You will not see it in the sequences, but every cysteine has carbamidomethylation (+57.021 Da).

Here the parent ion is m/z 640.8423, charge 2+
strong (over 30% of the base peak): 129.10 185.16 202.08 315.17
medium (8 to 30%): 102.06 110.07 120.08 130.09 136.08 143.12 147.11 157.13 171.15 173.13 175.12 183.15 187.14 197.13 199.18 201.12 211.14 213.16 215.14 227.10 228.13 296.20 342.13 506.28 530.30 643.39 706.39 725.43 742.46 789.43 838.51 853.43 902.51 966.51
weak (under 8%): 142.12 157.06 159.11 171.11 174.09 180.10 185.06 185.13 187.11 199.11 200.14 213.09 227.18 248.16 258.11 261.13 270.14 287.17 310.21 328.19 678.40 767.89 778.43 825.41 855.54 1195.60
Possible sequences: {"SNIIM(ox)SLALM(ox)R": 0.99}
Theoretical neutral mass: 1279.6628 Da
Mass error: +5.6 ppm
Intensity explained: 31%
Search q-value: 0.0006
Observed mass: 1279.670 Da
Order not shown by the fragments: S1-N2, S6-L7, A8-M10
Fragment assignments: b2 (202.08) | b3 (315.17) | y7-CH4SO (789.43) | y8-CH4SO (902.51) | y7 (853.43) | y6 (706.39) | y1 (175.12) | y4 (506.28) | y8 (966.51) | a3 (287.17) | b2-NH3 (185.06) | a2 (174.09)

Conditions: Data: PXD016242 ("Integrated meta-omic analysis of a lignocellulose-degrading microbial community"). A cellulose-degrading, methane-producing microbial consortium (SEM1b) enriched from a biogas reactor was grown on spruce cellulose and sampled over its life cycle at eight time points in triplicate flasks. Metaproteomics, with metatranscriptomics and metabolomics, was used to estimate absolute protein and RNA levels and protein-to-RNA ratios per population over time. Proteins were cut into peptides with trypsin. Spectra were recorded on Q Exactive using HCD fragmentation.